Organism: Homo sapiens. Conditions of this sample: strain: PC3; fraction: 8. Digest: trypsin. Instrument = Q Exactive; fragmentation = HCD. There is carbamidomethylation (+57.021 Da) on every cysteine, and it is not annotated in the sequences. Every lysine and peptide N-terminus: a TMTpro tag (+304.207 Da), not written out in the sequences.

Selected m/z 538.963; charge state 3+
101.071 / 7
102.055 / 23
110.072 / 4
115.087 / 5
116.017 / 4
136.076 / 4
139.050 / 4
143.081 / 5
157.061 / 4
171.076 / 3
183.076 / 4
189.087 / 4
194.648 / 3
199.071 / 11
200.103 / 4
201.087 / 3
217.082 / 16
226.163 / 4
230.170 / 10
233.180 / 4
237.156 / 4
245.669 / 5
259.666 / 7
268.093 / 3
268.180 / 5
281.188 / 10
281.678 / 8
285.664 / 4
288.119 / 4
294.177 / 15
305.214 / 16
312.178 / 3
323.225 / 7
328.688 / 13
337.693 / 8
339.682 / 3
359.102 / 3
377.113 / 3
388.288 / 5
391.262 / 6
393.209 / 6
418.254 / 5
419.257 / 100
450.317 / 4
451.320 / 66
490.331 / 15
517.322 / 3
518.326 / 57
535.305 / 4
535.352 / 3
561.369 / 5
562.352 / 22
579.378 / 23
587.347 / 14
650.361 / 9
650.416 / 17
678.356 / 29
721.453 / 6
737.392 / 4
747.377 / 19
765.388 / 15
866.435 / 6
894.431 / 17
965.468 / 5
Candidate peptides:
1. NVCSEAAQK	high
Theoretical neutral mass: 1613.8692 Da | Intensity explained: 76% | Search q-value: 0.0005 | Protein's organism: Homo sapiens | Precursor neutral mass: 1613.867 Da | Residues whose order the peaks leave open: none
Peaks accounted for:
101.07	immonium Q
102.06	immonium E
115.09	internal AA-CO
143.08	internal AA
183.08	internal EA-H2O
189.09	internal SE-CO
199.07	internal SE-H2O
200.10	internal AQ
201.09	internal EA
217.08	internal SE
226.16	y1++
281.68	y2-NH3++
288.12	internal SEA
305.21	intact tag
359.10	internal CSE-H2O
377.11	internal CSE
391.26	a1
419.26	b1
451.32	y1
490.33	a2
518.33	b2
561.37	y2-H2O
562.35	y2-NH3
579.38	y2
650.36	a3
650.42	y3
678.36	b3
721.45	y4
737.39	a4
747.38	b4-H2O
765.39	b4
866.44	a5
894.43	b5
965.47	b6